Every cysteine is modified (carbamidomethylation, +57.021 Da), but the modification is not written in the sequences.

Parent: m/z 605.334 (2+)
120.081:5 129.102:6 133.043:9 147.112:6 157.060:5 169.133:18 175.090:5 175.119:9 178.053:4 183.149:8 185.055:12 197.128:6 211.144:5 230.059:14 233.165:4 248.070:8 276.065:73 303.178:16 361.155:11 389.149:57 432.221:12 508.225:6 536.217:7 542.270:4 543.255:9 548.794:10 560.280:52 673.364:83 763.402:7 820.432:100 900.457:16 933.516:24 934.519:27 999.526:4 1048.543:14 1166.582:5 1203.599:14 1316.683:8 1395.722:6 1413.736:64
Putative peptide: LPVHTEISWK
Match confidence: 0.90
Competing matches: none in contention
Mods: none | Elemental formula: C57H88N14O15 | Calculated mass: 1208.6554 Da | Share of listed intensity explained: 8% | Bond coverage: 5 of 9 | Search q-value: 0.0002 | Taxon: Mus musculus | Stretches of unproven order: T5-W9
What each peak is: y1-H2O = 129.102, y1 = 147.112, a2 = 183.149, b2 = 211.144, y9^2 = 548.794, y6 = 763.402, y7 = 900.457, y8 = 999.526

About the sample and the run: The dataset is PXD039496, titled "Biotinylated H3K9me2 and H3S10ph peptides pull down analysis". Derived from Mus musculus. Sample details: strain: EGFP-SSC cell line; material: spermatogonial stem cell lysate; treatment: H3S10ph peptide bait; time: 48 h differentiation co-culture; extract: biotin-streptavidin peptide pull-down, on-bead digest. Proteolytic enzyme: trypsin. The instrument in this experiment was Orbitrap Fusion Lumos. Peaks come from MaxQuant's processed lists, in which most multiply charged fragments are given as 1+.